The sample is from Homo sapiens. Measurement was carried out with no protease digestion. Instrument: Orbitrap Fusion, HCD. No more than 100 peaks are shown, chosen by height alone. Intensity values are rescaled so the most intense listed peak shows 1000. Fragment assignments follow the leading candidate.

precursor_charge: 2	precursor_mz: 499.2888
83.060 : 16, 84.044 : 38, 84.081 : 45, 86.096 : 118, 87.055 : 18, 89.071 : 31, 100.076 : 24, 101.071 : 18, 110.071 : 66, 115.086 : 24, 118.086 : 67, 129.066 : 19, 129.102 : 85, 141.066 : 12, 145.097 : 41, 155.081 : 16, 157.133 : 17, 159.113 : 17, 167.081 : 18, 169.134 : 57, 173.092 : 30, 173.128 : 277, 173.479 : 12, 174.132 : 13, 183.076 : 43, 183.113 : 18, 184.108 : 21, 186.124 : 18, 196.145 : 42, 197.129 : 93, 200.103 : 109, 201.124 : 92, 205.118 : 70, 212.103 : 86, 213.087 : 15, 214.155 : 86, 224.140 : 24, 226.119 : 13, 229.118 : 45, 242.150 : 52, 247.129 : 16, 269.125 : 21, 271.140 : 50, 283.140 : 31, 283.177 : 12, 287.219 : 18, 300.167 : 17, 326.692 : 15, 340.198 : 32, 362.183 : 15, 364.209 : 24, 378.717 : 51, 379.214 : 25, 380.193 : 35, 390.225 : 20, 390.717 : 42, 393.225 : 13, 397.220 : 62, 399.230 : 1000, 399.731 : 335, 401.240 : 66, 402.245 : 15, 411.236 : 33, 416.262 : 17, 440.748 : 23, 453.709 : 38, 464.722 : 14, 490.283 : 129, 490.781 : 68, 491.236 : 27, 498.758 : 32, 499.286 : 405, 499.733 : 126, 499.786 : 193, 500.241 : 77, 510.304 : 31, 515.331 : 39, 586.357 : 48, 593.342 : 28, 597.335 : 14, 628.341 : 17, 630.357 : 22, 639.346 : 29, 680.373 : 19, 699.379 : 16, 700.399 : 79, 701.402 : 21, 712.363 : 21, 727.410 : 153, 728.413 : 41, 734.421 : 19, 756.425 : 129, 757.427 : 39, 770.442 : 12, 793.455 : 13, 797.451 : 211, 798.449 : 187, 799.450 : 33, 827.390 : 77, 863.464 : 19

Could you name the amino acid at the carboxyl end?
V, valine.

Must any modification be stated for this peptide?
No, there is none to report.

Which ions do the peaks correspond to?
84.081  Imm-K-NH3
86.096  Imm-L/I
87.055  Imm-N
100.076  y1-H2O
118.086  y1
169.134  PV-CO internal
173.128  a2
174.132  a2 isotope
183.113  b2-H2O
184.108  PN-CO internal
186.124  GK internal
197.129  PV internal
201.124  b2
205.118  y2
212.103  PN internal
269.125  PNG internal
283.177  GKP internal
300.167  NGK internal
390.225  y8-H2O++
390.717  y8-NH3++
397.220  PNGK internal
399.230  y8++
399.731  y8++ isotope
401.240  y4
440.748  b9++
490.283  precursor-H2O++
490.781  precursor-H2O++ isotope
499.286  precursor++
499.786  precursor++ isotope
586.357  y6
593.342  PNGKPV internal
597.335  b6
700.399  y7
701.402  y7 isotope
793.455  b8
797.451  y8
863.464  b9-NH3

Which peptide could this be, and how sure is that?
SLPNGKPVSV
ID confidence: 0.99
Probable second peptide in the scan: AQAPDLQRV, charge 2, m/z 499.27; its peaks: b2 200.103, b3 271.140, y3 402.245, y4 515.331, y5 630.357, y6 727.410, y7 798.449